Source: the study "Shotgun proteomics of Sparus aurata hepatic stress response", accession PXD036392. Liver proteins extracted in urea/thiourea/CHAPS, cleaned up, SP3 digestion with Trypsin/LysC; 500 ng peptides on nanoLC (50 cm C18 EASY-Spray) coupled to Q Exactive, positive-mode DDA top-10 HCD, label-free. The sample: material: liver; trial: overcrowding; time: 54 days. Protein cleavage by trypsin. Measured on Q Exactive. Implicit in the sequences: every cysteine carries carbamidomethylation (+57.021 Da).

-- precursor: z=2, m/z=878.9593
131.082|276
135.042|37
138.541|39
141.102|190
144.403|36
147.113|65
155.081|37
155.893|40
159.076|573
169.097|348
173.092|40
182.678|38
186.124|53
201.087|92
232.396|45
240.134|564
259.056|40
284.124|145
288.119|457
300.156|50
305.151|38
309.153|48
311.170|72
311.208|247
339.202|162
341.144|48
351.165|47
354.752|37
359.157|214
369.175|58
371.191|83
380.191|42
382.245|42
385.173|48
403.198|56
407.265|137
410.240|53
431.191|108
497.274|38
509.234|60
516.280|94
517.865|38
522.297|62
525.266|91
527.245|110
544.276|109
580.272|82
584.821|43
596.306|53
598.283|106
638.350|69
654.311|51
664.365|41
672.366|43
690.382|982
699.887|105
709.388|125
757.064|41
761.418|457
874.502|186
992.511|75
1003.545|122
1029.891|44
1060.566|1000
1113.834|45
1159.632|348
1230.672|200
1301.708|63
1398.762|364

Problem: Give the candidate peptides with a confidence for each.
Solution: SAEAPAAVGELAPADFLK - confident

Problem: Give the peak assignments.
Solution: {"1060.566": "y10", "690.382": "y6", "159.076": "b2", "240.134": "int APA", "761.418": "y7", "288.119": "b3", "1398.762": "y14", "169.097": "int AP", "1159.632": "y11", "131.082": "a2", "359.157": "b4", "1230.672": "y12", "141.102": "int AP-CO", "874.502": "y8", "339.202": "int PAAV", "284.124": "int PAD", "407.265": "y3", "1003.545": "y9", "527.245": "b6", "544.276": "int PADFL", "431.191": "int PADF", "598.283": "b7", "699.887": "y14 2+", "201.087": "int AE", "525.266": "int PAAVGE", "371.191": "int GELA", "580.272": "b7-H2O", "311.170": "int APAA", "147.113": "y1", "1301.708": "y13", "522.297": "y4", "509.234": "b6-H2O", "369.175": "int AEAP", "300.156": "int GEL", "341.144": "b4-H2O", "672.366": "y6-H2O", "173.092": "int AE-CO"}